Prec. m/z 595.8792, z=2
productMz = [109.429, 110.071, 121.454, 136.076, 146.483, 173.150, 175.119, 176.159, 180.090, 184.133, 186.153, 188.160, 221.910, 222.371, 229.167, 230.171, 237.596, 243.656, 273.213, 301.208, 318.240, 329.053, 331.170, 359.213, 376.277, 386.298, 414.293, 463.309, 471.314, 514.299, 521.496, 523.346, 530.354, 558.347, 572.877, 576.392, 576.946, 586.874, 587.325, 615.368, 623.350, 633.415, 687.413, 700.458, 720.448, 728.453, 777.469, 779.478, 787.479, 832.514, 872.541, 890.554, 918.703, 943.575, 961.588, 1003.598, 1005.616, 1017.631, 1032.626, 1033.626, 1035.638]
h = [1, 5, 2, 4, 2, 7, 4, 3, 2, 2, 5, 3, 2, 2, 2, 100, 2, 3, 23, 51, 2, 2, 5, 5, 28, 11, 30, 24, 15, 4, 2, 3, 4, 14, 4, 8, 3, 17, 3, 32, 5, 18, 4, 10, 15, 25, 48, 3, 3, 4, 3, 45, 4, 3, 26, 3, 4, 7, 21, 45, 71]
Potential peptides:
  [TMT6plex]-ALGSGISK[TMT6plex] 0.99
Chemical formula: C47[13C]8H97N11[15N]2O15 | Precursor error: +0.2 ppm | Explained intensity: 64% | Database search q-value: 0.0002 | Protein's organism: Canis lupus
Assignments: 230.171 tag ion, 273.213 a1, 301.208 b1, 376.277 y1, 386.298 a2, 414.293 b2, 463.309 y2, 471.314 b3, 530.354 a4, 558.347 b4, 576.392 y3, 586.874 prec-18(2+), 615.368 b5, 633.415 y4, 700.458 a6, 720.448 y5, 728.453 b6, 777.469 y6, 872.541 y7-18, 890.554 y7

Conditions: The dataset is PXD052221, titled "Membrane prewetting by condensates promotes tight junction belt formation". Sampled organism(s): Canis lupus familiaris. The protein sample was treated with trypsin for digestion. Spectra from Orbitrap Fusion Lumos.